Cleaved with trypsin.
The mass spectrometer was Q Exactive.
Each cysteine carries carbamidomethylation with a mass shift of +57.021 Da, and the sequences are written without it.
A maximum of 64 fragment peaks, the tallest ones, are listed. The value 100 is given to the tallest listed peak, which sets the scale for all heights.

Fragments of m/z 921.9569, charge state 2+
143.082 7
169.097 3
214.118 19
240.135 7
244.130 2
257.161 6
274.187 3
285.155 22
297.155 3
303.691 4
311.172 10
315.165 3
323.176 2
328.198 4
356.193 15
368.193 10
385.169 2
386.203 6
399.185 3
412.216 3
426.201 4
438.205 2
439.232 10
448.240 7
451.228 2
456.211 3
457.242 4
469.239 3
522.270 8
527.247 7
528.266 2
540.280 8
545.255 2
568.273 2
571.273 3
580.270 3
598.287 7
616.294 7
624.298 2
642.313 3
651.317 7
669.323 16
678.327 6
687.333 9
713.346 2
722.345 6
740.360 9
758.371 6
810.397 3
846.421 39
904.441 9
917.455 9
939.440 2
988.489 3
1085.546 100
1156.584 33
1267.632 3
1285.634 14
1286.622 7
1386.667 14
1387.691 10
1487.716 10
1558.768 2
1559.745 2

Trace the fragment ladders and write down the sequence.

The precursor's neutral mass is 1841.899 Da, given m/z 921.9569 and charge 2+.

y ions read from the C-terminal end; the starting point is water plus a proton (19.018):
y 448.240: +429.222 = a gap of unknown composition
y 678.327: +230.087 = a gap, perhaps E + T
y 846.421: +168.094 = a gap, perhaps A + P
y 917.455: +71.034 = A
y 988.489: +71.034 = A
y 1085.546: +97.057 = P
y 1156.584: +71.038 = A
y 1285.634: +129.050 = E
y 1386.667: +101.033 = T
y 1487.716: +101.049 = T
y 1558.768: +71.052 = A
End of the y ladder to MH+: 284.14 = a gap, perhaps F + H

b series, N-terminal residue first, counted from a proton (1.007):
b2 143.082: +142.075 = a mass that would fit A + A
b3 214.118: +71.036 = A
b4 285.155: +71.037 = A
b5 356.193: +71.038 = A
b6 457.242: +101.049 = T
b8 687.333: +230.091 = a gap, perhaps E + T, or M + V
b9 758.371: +71.038 = A

Combined: [gap 142.075]AAATTEAPAA[gap 168.094][gap 230.087][gap 429.222]. These steps give only the mass of each gap.

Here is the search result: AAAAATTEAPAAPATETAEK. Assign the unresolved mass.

142.075 = AA (calculated 142.074)
168.094 = PA (calculated 168.090)
230.087 = TE (calculated 230.090)
429.222 = TAEK (calculated 429.222)
Total: 1841.901 Da calculated, 1841.899 Da from the precursor.

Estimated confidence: near certain
Fragment ions: y11+ (1085.546), y8+ (846.421), y12+ (1156.584), b4+ (285.155), b3+ (214.118), b8-H2O+ (669.323), b5+ (356.193), y13+ (1285.634), y14+ (1386.667), b6-H2O+ (439.232), y15+ (1487.716), internal APAA (311.172), y9+ (917.455), b9-H2O+ (740.360), b8+ (687.333), b7-H2O+ (540.280), b2+ (143.082), internal APA (240.135), y4+ (448.240), y6+ (678.327), b9+ (758.371), a4+ (257.161), b6+ (457.242), a5+ (328.198), internal PATETA (571.273), y13-H2O+ (1267.632), internal AP (169.097), y10+ (988.489), internal TEAP (399.185), internal AAAT (315.165), internal AAT (244.130), y16+ (1558.768)